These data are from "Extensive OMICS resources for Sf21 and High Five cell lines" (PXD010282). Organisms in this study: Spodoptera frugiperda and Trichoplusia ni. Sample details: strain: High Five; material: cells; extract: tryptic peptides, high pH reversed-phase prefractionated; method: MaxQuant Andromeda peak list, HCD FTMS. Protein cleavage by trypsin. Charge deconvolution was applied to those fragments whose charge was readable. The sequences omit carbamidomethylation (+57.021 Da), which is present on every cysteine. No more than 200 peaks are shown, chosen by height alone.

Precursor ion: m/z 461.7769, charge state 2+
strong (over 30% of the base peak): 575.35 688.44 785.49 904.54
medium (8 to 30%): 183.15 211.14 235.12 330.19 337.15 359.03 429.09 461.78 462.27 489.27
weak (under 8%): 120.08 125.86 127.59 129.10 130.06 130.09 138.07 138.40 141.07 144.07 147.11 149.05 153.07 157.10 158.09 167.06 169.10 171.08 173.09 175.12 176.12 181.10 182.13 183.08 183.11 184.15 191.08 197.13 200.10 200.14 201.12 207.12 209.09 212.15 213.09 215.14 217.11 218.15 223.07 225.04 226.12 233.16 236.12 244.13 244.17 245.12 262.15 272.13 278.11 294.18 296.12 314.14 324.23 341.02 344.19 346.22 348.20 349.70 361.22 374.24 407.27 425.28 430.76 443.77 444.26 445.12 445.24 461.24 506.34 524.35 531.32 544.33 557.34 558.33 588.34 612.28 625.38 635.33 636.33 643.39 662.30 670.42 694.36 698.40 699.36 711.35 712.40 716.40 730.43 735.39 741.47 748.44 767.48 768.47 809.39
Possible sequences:
- HPILTVSR (0.95)
Chemical formula: C41H71N13O11
Calculated monoisotopic mass: 921.5396 Da
Precursor mass error: -0.4 ppm
Cleavages seen: 6 of 7
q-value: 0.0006
Measured neutral mass: 921.539 Da
Assignments: 158.09: y_1-NH3, 175.12: y_1, 176.12: y_1 iso1, 183.11: int TV-H2O, 183.15: int PI-CO, 184.15: int PI-CO iso1, 197.13: int LT-H2O, 201.12: int TV, 207.12: a_2, 211.14: int PI, 212.15: int PI iso1, 215.14: int LT, 217.11: b_2-H2O, 235.12: b_2, 236.12: b_2 iso1, 245.12: y_2-NH3, 262.15: y_2, 324.23: int PIL, 330.19: b_3-H2O, 344.19: y_3-NH3, 348.20: b_3, 361.22: y_3, 425.28: int PILT, 445.24: y_4-NH3, 461.78: precursor²⁺, 524.35: int PILTV, 544.33: b_5-H2O, 557.34: y_5-H2O, 558.33: y_5-NH3, 575.35: y_5, 643.39: b_6-H2O, 670.42: y_6-H2O, 688.44: y_6, 730.43: b_7-H2O, 748.44: b_7, 767.48: y_7-H2O, 768.47: y_7-NH3, 785.49: y_7